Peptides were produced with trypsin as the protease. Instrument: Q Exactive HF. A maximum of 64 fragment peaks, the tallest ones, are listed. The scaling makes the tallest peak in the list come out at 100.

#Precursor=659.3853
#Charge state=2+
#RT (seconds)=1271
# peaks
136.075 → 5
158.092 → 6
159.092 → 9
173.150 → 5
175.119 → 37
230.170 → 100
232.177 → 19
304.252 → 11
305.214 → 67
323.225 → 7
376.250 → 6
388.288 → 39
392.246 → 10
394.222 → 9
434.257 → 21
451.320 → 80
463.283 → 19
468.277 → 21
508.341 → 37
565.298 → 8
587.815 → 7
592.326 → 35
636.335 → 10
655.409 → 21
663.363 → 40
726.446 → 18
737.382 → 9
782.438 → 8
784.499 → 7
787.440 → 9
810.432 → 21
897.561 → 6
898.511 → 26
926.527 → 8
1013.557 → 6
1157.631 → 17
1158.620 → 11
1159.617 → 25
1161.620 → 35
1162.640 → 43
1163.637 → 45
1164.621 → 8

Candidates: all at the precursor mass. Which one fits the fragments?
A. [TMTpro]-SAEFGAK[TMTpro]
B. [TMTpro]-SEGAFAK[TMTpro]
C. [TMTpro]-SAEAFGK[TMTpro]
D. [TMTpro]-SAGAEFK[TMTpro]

C; [TMTpro]-SAEAFGK[TMTpro]. Matched ions (b and y): 6 for A, 3 for B, 10 for C and 4 for D.

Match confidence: high
Peak assignments: y1 451.320 | intact tag 305.214 | b4 663.363 | y2 508.341 | b3 592.326 | y3 655.409 | b5 810.432 | b2 463.283 | y4 726.446 | b1 392.246 | y6 926.527 | a5 782.438